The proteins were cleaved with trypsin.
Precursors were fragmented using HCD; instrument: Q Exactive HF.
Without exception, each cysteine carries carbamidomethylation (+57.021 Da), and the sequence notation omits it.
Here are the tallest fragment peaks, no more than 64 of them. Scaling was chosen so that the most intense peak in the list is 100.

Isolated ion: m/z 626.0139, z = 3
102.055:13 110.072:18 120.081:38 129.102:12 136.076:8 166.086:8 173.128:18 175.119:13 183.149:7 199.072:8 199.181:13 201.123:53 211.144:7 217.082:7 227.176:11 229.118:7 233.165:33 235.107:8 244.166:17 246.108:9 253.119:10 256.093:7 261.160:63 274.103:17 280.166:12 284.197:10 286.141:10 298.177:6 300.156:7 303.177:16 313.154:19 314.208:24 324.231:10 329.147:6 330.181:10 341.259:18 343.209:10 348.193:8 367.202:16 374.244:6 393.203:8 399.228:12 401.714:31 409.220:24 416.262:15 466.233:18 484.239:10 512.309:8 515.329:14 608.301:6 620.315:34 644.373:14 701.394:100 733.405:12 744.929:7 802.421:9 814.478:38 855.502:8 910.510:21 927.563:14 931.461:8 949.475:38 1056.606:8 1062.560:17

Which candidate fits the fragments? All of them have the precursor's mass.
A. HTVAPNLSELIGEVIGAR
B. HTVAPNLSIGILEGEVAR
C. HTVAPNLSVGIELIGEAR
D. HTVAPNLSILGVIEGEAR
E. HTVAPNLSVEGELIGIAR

A
Per candidate, the matched b and y ions number 15 for A, 6 for B, 6 for C, 6 for D and 7 for E.

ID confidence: 99%
Annotated peaks: 102.055 (Imm-E), 110.072 (Imm-H), 173.128 (TV-CO internal), 175.119 (y1), 199.072 (SE-H2O internal), 199.181 (LI-CO internal), 201.123 (TV internal), 217.082 (SE internal), 227.176 (LI internal), 229.118 (EV internal), 284.197 (LIG internal), 286.141 (GEV internal), 300.156 (IGE internal), 303.177 (y3), 367.202 (b7++), 401.714 (b8-H2O++), 409.220 (b4), 416.262 (y4), 466.233 (b9-H2O++), 515.329 (y5), 620.315 (b6), 644.373 (y6), 701.394 (y7), 733.405 (b7), 802.421 (b8-H2O), 814.478 (y8), 927.563 (y9), 931.461 (b9-H2O), 949.475 (b9), 1056.606 (y10), 1062.560 (b10)